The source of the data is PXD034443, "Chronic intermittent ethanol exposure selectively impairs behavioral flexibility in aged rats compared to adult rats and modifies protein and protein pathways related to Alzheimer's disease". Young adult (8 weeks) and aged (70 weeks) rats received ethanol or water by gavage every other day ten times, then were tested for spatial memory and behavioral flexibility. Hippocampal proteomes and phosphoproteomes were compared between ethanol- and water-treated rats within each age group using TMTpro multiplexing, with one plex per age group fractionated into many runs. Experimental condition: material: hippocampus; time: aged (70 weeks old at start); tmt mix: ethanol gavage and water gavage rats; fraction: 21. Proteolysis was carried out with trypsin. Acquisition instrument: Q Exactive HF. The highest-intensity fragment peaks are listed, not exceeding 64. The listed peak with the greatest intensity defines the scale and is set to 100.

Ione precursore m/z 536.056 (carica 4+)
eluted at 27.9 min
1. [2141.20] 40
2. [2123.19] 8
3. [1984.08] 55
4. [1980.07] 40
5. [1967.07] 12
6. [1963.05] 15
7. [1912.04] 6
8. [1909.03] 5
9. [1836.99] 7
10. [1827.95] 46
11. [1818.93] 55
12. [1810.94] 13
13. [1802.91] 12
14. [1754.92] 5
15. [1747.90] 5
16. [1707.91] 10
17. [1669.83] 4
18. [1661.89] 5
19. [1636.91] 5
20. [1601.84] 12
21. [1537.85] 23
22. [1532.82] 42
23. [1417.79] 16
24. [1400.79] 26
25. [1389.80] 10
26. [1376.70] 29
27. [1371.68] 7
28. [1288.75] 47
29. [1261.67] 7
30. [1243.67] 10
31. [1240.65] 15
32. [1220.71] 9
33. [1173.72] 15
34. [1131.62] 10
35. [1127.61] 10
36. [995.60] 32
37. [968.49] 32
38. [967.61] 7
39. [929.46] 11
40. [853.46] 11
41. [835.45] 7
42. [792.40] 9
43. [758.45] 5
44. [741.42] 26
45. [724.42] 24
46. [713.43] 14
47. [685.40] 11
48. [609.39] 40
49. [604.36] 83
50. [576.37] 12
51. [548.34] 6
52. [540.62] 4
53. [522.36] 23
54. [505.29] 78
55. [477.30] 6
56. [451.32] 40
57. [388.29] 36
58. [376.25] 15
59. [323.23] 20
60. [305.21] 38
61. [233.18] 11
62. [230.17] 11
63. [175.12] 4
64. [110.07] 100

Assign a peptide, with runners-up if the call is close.
(tmtpro)-AEVHK(tmtpro)DEDSAK(tmtpro) (prob. 99%)

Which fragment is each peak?
y1 at 451.32 | y2 at 522.36 | y3 at 609.39 | y4 at 724.42 | y5 at 853.46 | y6 at 968.49 | y7 at 1400.79 | y8 at 1537.85 | y9 at 1636.91 | b1 at 376.25 | b2 at 505.29 | b3 at 604.36 | b4 at 741.42 | b5 at 1173.72 | b6 at 1288.75 | b7 at 1417.79 | b8 at 1532.82 | b9(3+) at 540.62 | y5-H2O at 835.45 | b9-H2O at 1601.84 | a2 at 477.30 | a3 at 576.37 | a4 at 713.43 | a7 at 1389.80 | precursor at 2141.20 | int K(tmtpro)D at 548.34 | int HK(tmtpro)D at 685.40 | int K(tmtpro)DED at 792.40 | immonium H at 110.07 | whole tag at 305.21

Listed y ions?
y1, y2, y3, y4, y5, y6, y7, y8 and y9.

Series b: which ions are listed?
b1, b2, b3, b4, b5, b6, b7, b8 and b9.

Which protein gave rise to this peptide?
RCG27566, isoform CRA_b (rCG_27566, A6K724), residues 64 to 74 (other genes whose proteins hold it: 1).